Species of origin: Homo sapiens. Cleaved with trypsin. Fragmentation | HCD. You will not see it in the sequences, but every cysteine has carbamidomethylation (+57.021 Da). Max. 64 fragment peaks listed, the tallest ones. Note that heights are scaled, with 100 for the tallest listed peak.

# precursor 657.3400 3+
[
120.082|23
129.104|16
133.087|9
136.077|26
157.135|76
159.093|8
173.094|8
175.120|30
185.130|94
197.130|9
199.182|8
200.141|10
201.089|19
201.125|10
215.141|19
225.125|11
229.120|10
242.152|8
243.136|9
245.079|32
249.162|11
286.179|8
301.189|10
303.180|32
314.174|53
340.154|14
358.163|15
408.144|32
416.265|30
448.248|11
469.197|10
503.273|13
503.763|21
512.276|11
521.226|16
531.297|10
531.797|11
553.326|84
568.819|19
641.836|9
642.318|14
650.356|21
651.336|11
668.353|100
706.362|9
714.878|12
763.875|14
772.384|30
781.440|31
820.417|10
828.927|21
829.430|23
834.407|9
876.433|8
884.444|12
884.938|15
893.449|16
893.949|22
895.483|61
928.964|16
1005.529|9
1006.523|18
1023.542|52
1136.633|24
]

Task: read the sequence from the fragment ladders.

The neutral mass calculated from the precursor m/z 657.3400 and charge 3+ is 1968.998 Da.

The y-ion series, read from the C-terminus, with a start of 19.018 (water plus a proton):
y1 175.120: +156.102 = R
y2 303.180: +128.060 = Q
y3 416.265: +113.085 = L/I
y4 553.326: +137.061 = H
y5 668.353: +115.027 = perhaps D
y6 781.440: +113.087 = L/I
y7 895.483: +114.043 = N
y8 1023.542: +128.059 = Q
y9 1136.633: +113.091 = L/I
From the final y ion to the whole peptide (MH+): 833.37 = a stretch that the mass alone does not identify

b series | from N-terminus | start H+ (1.007):
b2 185.130: +184.123 = a gap that could be A + L/I
b3 314.174: +129.044 = E

Between the cleavages of b 314.174 and y 1136.633, by the precursor mass: 520.21 = a stretch that the mass alone does not identify

Reading, N- to C-terminus: <184.123>E<520.21>LQNL<115.027>HLQR (unresolved stretches are given as masses). Leu and Ile weigh the same, so both are written L.

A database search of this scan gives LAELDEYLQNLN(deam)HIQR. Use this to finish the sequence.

184.123: LA, 184.121 by calculation
520.21: LDEY, 520.217 by calculation
115.027: N(deam), 115.027 by calculation
Total: 1968.991 Da calculated, 1968.998 Da from the precursor.

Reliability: 99%
Assignments: y5 = 668.353, b2 = 185.130, y4 = 553.326, a2 = 157.135, y7 = 895.483, b3 = 314.174, y8 = 1023.542, internal DE = 245.079, internal DEY = 408.144, y2 = 303.180, y6 = 781.440, y1 = 175.120, y12++ = 772.384, y3 = 416.265, imm. Y = 136.077, y9 = 1136.633, y13++ iso1 = 829.430, y14++ iso1 = 893.949, y10++ = 650.356, y8-NH3++ = 503.763, y13++ = 828.927, internal AE = 201.089, internal EL-CO = 215.141, y9++ = 568.819, y8-NH3 = 1006.523, y14++ = 893.449, internal LDEY = 521.226, y15++ = 928.964, y14-NH3++ = 884.938, internal ELD = 358.163, internal ELD-H2O = 340.154, y12-NH3++ = 763.875, y11++ = 714.878, y14-H2O++ = 884.444, y8++ = 512.276, internal EL-H2O = 225.125, prec-H2O+++ = 651.336, y7++ = 448.248, internal LD-CO = 201.125, y13-NH3++ = 820.417, internal LD = 229.120, y11-NH3++ = 706.362, y10-NH3++ = 641.836, internal EL = 243.136, a3 = 286.179, internal AE-CO = 173.094, internal LQ = 242.152